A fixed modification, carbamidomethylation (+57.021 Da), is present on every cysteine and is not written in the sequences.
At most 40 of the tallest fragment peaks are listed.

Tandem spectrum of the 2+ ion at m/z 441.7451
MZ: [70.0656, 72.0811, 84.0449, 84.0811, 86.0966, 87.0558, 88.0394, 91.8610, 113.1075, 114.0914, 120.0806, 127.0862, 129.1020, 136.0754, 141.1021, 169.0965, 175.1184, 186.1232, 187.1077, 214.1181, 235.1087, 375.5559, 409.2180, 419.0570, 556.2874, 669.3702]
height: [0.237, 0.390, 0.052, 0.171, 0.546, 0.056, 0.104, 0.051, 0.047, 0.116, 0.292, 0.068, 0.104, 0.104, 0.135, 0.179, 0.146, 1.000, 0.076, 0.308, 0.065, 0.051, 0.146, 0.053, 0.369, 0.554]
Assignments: 175.1184 y1; 409.2180 y3; 556.2874 y4; 669.3702 y5; 214.1181 b2; 87.0558 a1; 186.1232 a2; 235.1087 internal FS; 72.0811 Imm-V; 86.0966 Imm-L/I; 120.0806 Imm-F
Match: NVLFFSR
Estimated probability: 99%
Mods: none
Calculated monoisotopic mass: 881.4759 Da
Precursor error: -0.3 ppm
Matched intensity: 71%
Organism: Bacillus atrophaeus
Residues the ladder does not order: N1-V2, F5-S6

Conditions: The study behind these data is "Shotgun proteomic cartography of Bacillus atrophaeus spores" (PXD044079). The biological material was derived from Bacillus atrophaeus ATCC 9372. Sample conditions: strain: ATCC 9372; material: spores; extract: SDS-PAGE single band, trypsin digest. The protease used was trypsin. These spectra were measured on Q Exactive HF.